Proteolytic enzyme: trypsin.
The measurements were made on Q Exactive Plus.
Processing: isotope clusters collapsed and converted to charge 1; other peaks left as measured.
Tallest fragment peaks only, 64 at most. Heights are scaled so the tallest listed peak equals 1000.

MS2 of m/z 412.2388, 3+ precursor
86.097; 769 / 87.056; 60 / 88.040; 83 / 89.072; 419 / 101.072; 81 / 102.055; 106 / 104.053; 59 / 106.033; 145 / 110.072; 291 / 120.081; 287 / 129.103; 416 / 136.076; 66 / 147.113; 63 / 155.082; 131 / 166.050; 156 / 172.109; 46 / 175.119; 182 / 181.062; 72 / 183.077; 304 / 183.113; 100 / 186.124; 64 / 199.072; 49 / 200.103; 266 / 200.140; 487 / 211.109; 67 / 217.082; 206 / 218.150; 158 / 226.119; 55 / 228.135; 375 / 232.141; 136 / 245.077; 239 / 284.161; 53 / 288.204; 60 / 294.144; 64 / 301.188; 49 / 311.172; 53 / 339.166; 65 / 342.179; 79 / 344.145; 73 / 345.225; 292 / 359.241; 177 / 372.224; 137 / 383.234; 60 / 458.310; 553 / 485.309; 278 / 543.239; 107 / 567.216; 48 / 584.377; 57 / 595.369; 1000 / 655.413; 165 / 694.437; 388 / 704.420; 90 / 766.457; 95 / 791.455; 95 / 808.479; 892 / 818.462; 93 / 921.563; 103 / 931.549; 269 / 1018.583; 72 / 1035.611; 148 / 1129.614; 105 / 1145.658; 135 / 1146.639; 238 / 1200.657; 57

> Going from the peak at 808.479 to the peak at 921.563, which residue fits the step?
The peaks are 113.084 apart, matching leucine or isoleucine (L/I) with residue mass 113.084.

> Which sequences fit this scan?
1. AQNINVHLIGR (prob. 99%)

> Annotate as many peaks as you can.
175.119 y1
232.141 y2
345.225 y3
458.310 y4
595.369 y5
694.437 y6
808.479 y7
921.563 y8
1035.611 y9
200.103 b2
791.455 y7-NH3
1018.583 y9-NH3
1146.639 y10-NH3
183.077 b2-NH3
172.109 a2
200.140 internal NI-CO
228.135 internal NI
342.179 internal NIN
86.097 immonium L/I
87.056 immonium N
101.072 immonium Q
110.072 immonium H

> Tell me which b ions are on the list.
b2.

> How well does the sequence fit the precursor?
A theoretical m/z of 412.2387 puts the error at +0.3 ppm.

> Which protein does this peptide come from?
tRNA/tmRNA (uracil-C(5))-methyltransferase (trmA, A0A7H8UBJ6), residues 145 to 155.

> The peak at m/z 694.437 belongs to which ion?
At m/z 694.437: y6, corresponding to the last 6 residues (VHLIGR), charge 1+.